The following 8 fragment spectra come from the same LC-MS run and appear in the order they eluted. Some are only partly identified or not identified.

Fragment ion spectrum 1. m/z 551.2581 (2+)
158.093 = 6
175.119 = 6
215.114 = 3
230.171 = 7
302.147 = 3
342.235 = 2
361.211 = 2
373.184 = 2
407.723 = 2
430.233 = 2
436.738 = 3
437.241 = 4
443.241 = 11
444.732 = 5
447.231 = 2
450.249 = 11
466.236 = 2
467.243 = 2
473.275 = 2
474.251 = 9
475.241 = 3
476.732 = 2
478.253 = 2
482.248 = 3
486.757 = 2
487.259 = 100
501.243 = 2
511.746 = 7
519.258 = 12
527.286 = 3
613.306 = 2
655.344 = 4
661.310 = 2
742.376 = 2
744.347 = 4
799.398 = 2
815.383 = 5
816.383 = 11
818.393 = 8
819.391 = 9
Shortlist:
1) (+229.16)-MM(+15.99)M(+15.99)QSGR | 80%
2) (+229.16)-M(+15.99)M(+15.99)MQSGR | 5%
Fragment matches for the first candidate:
158.093 = 6 y1-NH3
175.119 = 6 y1
215.114 = 3 y2-NH3
230.171 = 7 cleaved tag
302.147 = 3 y3-NH3
342.235 = 2 unassigned
361.211 = 2 b1
373.184 = 2 unassigned
407.723 = 2 unassigned
430.233 = 2 unassigned
436.738 = 3 unassigned
437.241 = 4 unassigned
443.241 = 11 unassigned
444.732 = 5 unassigned
447.231 = 2 y4
450.249 = 11 unassigned
466.236 = 2 unassigned
467.243 = 2 unassigned
473.275 = 2 unassigned
474.251 = 9 unassigned
475.241 = 3 unassigned
476.732 = 2 unassigned
478.253 = 2 unassigned
482.248 = 3 unassigned
486.757 = 2 unassigned
487.259 = 100 unassigned
501.243 = 2 unassigned
511.746 = 7 unassigned
519.258 = 12 prec-CH4SO(2+)
527.286 = 3 unassigned
613.306 = 2 unassigned
655.344 = 4 unassigned
661.310 = 2 unassigned
742.376 = 2 unassigned
744.347 = 4 unassigned
799.398 = 2 unassigned
815.383 = 5 unassigned
816.383 = 11 unassigned
818.393 = 8 unassigned
819.391 = 9 unassigned

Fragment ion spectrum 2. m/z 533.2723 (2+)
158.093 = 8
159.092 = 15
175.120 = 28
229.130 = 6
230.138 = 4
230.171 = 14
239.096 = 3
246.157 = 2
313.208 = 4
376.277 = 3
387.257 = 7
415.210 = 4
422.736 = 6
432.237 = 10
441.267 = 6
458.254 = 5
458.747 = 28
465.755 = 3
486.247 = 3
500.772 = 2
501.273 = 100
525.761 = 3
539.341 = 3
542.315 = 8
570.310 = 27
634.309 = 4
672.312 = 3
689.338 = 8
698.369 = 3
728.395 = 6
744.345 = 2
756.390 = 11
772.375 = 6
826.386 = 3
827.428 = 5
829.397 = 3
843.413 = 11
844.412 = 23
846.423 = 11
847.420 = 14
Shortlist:
1) (+229.16)-M(+15.99)AGAM(+15.99)PAR | 65%
Fragment matches:
158.093 = 8 y1-NH3
159.092 = 15 unassigned
175.120 = 28 y1
229.130 = 6 y2-NH3
230.138 = 4 unassigned
230.171 = 14 cleaved tag
239.096 = 3 unassigned
246.157 = 2 y2
313.208 = 4 unassigned
376.277 = 3 unassigned
387.257 = 7 unassigned
415.210 = 4 unassigned
422.736 = 6 unassigned
432.237 = 10 unassigned
441.267 = 6 b3-CH4SO
458.254 = 5 unassigned
458.747 = 28 unassigned
465.755 = 3 unassigned
486.247 = 3 unassigned
500.772 = 2 unassigned
501.273 = 100 prec-CH4SO(2+)
525.761 = 3 unassigned
539.341 = 3 unassigned
542.315 = 8 unassigned
570.310 = 27 unassigned
634.309 = 4 unassigned
672.312 = 3 y7-NH3
689.338 = 8 y7
698.369 = 3 unassigned
728.395 = 6 unassigned
744.345 = 2 unassigned
756.390 = 11 b6-CH4SO
772.375 = 6 unassigned
826.386 = 3 unassigned
827.428 = 5 b7-CH4SO
829.397 = 3 unassigned
843.413 = 11 unassigned
844.412 = 23 unassigned
846.423 = 11 unassigned
847.420 = 14 unassigned

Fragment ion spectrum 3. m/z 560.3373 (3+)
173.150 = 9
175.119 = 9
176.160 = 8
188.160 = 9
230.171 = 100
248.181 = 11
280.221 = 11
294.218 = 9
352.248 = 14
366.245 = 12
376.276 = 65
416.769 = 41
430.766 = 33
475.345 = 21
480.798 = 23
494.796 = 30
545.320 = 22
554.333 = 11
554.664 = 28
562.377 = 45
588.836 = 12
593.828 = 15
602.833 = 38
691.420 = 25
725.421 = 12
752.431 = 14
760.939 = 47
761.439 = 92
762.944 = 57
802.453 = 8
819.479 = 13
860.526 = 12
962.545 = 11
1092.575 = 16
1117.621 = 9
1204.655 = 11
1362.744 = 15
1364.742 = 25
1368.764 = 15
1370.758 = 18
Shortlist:
1) (+229.16)-K(+229.16)GSEQESVK(+229.16) | 99%
Molecular formula: C64[13C]12H130N15[15N]3O23
Species: Mus musculus
Fragment matches:
173.150 = 9 unassigned
175.119 = 9 unassigned
176.160 = 8 unassigned
188.160 = 9 unassigned
230.171 = 100 cleaved tag
248.181 = 11 unassigned
280.221 = 11 unassigned
294.218 = 9 b1(2+)
352.248 = 14 unassigned
366.245 = 12 b3(2+)
376.276 = 65 y1
416.769 = 41 unassigned
430.766 = 33 b4(2+)
475.345 = 21 y2
480.798 = 23 unassigned
494.796 = 30 b5(2+)
545.320 = 22 unassigned
554.333 = 11 prec-H2O(3+)
554.664 = 28 prec-NH3(3+)
562.377 = 45 y3
588.836 = 12 unassigned
593.828 = 15 b7-H2O(2+)
602.833 = 38 b7(2+)
691.420 = 25 y4
725.421 = 12 unassigned
752.431 = 14 unassigned
760.939 = 47 unassigned
761.439 = 92 unassigned
762.944 = 57 unassigned
802.453 = 8 y5-NH3
819.479 = 13 y5
860.526 = 12 b4
962.545 = 11 unassigned
1092.575 = 16 y8
1117.621 = 9 b6
1204.655 = 11 b7
1362.744 = 15 unassigned
1364.742 = 25 unassigned
1368.764 = 15 unassigned
1370.758 = 18 unassigned

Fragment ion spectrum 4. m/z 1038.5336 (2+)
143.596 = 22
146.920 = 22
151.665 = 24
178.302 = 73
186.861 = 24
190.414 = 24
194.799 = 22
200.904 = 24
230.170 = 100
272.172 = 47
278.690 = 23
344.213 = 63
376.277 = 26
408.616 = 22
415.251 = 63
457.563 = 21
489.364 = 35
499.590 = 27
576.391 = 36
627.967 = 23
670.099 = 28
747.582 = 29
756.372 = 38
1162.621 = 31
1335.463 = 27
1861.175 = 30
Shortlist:
1) (+229.16)-NAPEDSAPSGSEESLK(+229.16) | 90%
Molecular formula: C81[13C]8H144N20[15N]2O34
Species: Mus musculus
Fragment matches:
143.596 = 22 unassigned
146.920 = 22 unassigned
151.665 = 24 unassigned
178.302 = 73 unassigned
186.861 = 24 unassigned
190.414 = 24 unassigned
194.799 = 22 unassigned
200.904 = 24 unassigned
230.170 = 100 cleaved tag
272.172 = 47 unassigned
278.690 = 23 unassigned
344.213 = 63 b1
376.277 = 26 y1
408.616 = 22 unassigned
415.251 = 63 b2
457.563 = 21 unassigned
489.364 = 35 y2
499.590 = 27 unassigned
576.391 = 36 y3
627.967 = 23 unassigned
670.099 = 28 unassigned
747.582 = 29 unassigned
756.372 = 38 b5
1162.621 = 31 y9
1335.463 = 27 unassigned
1861.175 = 30 unassigned

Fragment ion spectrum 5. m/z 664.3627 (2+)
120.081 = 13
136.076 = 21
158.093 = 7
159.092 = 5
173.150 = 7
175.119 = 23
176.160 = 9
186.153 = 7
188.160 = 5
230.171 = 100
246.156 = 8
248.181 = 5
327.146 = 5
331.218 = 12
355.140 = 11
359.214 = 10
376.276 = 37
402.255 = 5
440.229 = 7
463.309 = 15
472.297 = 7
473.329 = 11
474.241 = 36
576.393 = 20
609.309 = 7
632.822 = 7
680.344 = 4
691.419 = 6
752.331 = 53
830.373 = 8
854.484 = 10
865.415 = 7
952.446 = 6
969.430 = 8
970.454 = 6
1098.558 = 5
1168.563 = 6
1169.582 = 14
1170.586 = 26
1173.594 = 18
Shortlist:
1) (+229.16)-EDYDLSK(+229.16) | 99%
Molecular formula: C53[13C]8H96N10[15N]2O20
Species: Mus musculus
Fragment matches:
120.081 = 13 unassigned
136.076 = 21 imm. Y
158.093 = 7 unassigned
159.092 = 5 unassigned
173.150 = 7 unassigned
175.119 = 23 unassigned
176.160 = 9 unassigned
186.153 = 7 unassigned
188.160 = 5 unassigned
230.171 = 100 cleaved tag
246.156 = 8 unassigned
248.181 = 5 unassigned
327.146 = 5 unassigned
331.218 = 12 a1
355.140 = 11 unassigned
359.214 = 10 b1
376.276 = 37 y1
402.255 = 5 unassigned
440.229 = 7 unassigned
463.309 = 15 y2
472.297 = 7 unassigned
473.329 = 11 unassigned
474.241 = 36 b2
576.393 = 20 y3
609.309 = 7 a3
632.822 = 7 unassigned
680.344 = 4 unassigned
691.419 = 6 y4
752.331 = 53 b4
830.373 = 8 unassigned
854.484 = 10 y5
865.415 = 7 b5
952.446 = 6 b6
969.430 = 8 unassigned
970.454 = 6 unassigned
1098.558 = 5 unassigned
1168.563 = 6 unassigned
1169.582 = 14 unassigned
1170.586 = 26 unassigned
1173.594 = 18 unassigned

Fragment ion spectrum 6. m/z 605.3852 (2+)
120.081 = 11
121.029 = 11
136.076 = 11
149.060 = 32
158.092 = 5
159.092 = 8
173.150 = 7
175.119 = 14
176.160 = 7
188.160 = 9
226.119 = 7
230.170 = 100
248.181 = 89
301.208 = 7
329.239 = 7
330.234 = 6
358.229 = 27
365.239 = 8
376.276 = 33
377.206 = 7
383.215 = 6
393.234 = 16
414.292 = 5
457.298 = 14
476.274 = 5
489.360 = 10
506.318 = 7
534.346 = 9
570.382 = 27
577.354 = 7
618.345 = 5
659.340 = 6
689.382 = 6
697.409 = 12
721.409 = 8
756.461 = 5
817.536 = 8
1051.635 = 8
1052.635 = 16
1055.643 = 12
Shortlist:
1) (+229.16)-ALYLGSK(+229.16) | 70%
2) (+229.16)-YASGLLK(+229.16) | 10%
Fragment matches for the first candidate:
120.081 = 11 unassigned
121.029 = 11 unassigned
136.076 = 11 imm. Y
149.060 = 32 unassigned
158.092 = 5 unassigned
159.092 = 8 unassigned
173.150 = 7 unassigned
175.119 = 14 unassigned
176.160 = 7 unassigned
188.160 = 9 unassigned
226.119 = 7 unassigned
230.170 = 100 cleaved tag
248.181 = 89 unassigned
301.208 = 7 b1
329.239 = 7 unassigned
330.234 = 6 unassigned
358.229 = 27 unassigned
365.239 = 8 unassigned
376.276 = 33 y1
377.206 = 7 unassigned
383.215 = 6 unassigned
393.234 = 16 unassigned
414.292 = 5 b2
457.298 = 14 unassigned
476.274 = 5 unassigned
489.360 = 10 unassigned
506.318 = 7 unassigned
534.346 = 9 unassigned
570.382 = 27 unassigned
577.354 = 7 b3
618.345 = 5 unassigned
659.340 = 6 unassigned
689.382 = 6 unassigned
697.409 = 12 unassigned
721.409 = 8 unassigned
756.461 = 5 unassigned
817.536 = 8 unassigned
1051.635 = 8 unassigned
1052.635 = 16 unassigned
1055.643 = 12 unassigned

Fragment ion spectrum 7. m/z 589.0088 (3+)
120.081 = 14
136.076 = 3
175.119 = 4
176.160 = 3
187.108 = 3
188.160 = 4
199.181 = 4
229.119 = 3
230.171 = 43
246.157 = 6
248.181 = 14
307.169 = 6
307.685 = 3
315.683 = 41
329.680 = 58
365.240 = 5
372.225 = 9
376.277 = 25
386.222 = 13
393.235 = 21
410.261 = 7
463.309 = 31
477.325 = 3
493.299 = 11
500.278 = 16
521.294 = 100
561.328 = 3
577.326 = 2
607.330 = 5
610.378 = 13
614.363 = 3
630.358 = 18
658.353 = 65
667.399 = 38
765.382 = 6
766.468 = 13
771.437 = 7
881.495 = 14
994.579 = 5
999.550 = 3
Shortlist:
1) (+229.16)-YQHLIDVGFSK(+229.16) | 99%
Molecular formula: C77[13C]8H131N17[15N]2O21
Species: Mus musculus
Fragment matches:
120.081 = 14 imm. F
136.076 = 3 imm. Y
175.119 = 4 unassigned
176.160 = 3 unassigned
187.108 = 3 unassigned
188.160 = 4 unassigned
199.181 = 4 unassigned
229.119 = 3 internal ID
230.171 = 43 cleaved tag
246.157 = 6 unassigned
248.181 = 14 unassigned
307.169 = 6 unassigned
307.685 = 3 unassigned
315.683 = 41 unassigned
329.680 = 58 b3(2+)
365.240 = 5 a1
372.225 = 9 unassigned
376.277 = 25 y1
386.222 = 13 b4(2+)
393.235 = 21 b1
410.261 = 7 unassigned
463.309 = 31 y2
477.325 = 3 unassigned
493.299 = 11 a2
500.278 = 16 b6(2+)
521.294 = 100 b2
561.328 = 3 unassigned
577.326 = 2 unassigned
607.330 = 5 unassigned
610.378 = 13 y3
614.363 = 3 unassigned
630.358 = 18 a3
658.353 = 65 b3
667.399 = 38 y4
765.382 = 6 unassigned
766.468 = 13 y5
771.437 = 7 b4
881.495 = 14 y6
994.579 = 5 y7
999.550 = 3 b6

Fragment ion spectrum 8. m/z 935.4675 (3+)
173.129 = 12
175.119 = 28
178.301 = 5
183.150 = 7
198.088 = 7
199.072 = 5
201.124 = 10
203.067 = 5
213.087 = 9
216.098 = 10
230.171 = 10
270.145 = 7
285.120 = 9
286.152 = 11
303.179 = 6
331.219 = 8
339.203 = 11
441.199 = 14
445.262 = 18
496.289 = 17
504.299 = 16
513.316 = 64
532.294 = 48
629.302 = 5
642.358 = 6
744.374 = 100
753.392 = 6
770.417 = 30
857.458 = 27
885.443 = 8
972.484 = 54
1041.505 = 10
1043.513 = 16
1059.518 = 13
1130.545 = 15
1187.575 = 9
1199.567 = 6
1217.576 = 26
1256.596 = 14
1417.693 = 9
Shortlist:
1) (+229.16)-TNSPDLDSQSLSLSSGTDQEPLQR | 99%
Molecular formula: C112[13C]4H191N32[15N]O47
Species: Mus musculus
Fragment matches:
173.129 = 12 internal SL-CO
175.119 = 28 y1
178.301 = 5 unassigned
183.150 = 7 unassigned
198.088 = 7 internal SQ-H2O
199.072 = 5 unassigned
201.124 = 10 internal SL
203.067 = 5 internal DS
213.087 = 9 internal PD
216.098 = 10 internal SQ
230.171 = 10 cleaved tag
270.145 = 7 unassigned
285.120 = 9 unassigned
286.152 = 11 y2-NH3
303.179 = 6 y2
331.219 = 8 b1
339.203 = 11 internal PLQ
441.199 = 14 internal PDLD
445.262 = 18 b2
496.289 = 17 y4-NH3
504.299 = 16 a3
513.316 = 64 y4
532.294 = 48 b3
629.302 = 5 unassigned
642.358 = 6 y5
744.374 = 100 b5
753.392 = 6 y6-NH3
770.417 = 30 y6
857.458 = 27 b6
885.443 = 8 y7
972.484 = 54 b7
1041.505 = 10 b8-H2O
1043.513 = 16 y9
1059.518 = 13 b8
1130.545 = 15 y10
1187.575 = 9 b9
1199.567 = 6 y11-H2O
1217.576 = 26 y11
1256.596 = 14 b10-H2O
1417.693 = 9 y13

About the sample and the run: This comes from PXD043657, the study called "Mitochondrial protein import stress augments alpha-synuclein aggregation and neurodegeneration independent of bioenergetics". This one is from Mus musculus. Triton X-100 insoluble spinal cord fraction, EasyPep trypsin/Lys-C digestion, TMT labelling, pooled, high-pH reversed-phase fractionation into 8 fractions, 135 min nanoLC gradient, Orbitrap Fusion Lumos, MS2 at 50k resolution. The sample: material: spinal cord, Triton X-100 insoluble fraction; extract: 0.5% Triton X-100 insoluble fraction. Proteolysis: trypsin. The mass spectrometer used for acquisition was Orbitrap Fusion Lumos.